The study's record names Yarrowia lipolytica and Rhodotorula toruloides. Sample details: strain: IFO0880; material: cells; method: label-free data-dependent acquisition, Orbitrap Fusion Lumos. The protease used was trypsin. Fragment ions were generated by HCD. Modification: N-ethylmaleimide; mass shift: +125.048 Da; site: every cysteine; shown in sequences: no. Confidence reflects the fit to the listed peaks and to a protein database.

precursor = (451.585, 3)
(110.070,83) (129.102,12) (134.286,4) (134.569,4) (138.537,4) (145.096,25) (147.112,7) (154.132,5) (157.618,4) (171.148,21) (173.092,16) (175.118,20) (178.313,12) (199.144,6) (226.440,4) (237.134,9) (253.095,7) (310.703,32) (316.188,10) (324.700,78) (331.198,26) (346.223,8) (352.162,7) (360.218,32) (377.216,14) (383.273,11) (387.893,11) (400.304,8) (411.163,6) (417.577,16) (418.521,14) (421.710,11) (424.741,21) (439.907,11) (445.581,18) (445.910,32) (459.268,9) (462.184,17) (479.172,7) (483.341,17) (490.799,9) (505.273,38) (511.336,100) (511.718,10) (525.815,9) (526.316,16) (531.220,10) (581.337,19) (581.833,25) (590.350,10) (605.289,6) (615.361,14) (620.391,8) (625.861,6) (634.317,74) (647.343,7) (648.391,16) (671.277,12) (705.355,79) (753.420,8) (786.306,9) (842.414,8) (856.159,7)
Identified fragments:
- immonium H, 110.07
- y(1), 175.12
- b(5)-NH3²⁺, 316.19
- b(5)²⁺, 324.70
- b(6)²⁺, 360.22
- y(3), 377.22
- b(3), 383.27
- y(7)²⁺, 421.71
- b(7)²⁺, 424.74
- parent-H2O³⁺, 445.58
- parent-NH3³⁺, 445.91
- a(4), 483.34
- y(4), 505.27
- b(4), 511.34
- y(5), 634.32
- b(5), 648.39
- y(6), 705.36
- y(7), 842.41
Match: RLLQHAEQTTR
Confidence: near certain, 99%
Calculated mass: 1351.7320 Da | Share of listed intensity explained: 57% | Bond coverage: 7 of 10 | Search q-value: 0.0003 | Protein match: BY PROTMAP: gi|472580417|gb|EMS18221.1| kinesin family member 11 [Rhodosporidium toruloides NP11] gi|647403675|emb|CDR49759.1| RHTO0S32e00254g1_1 [Rhodosporidium toruloides] (FGENESH: predicted gene_16.23, A0A0K3CV08) | Position in protein: 740-750 | Protein's organism: Rhodotorula toruloides | Residues the ladder does not order: R1-L3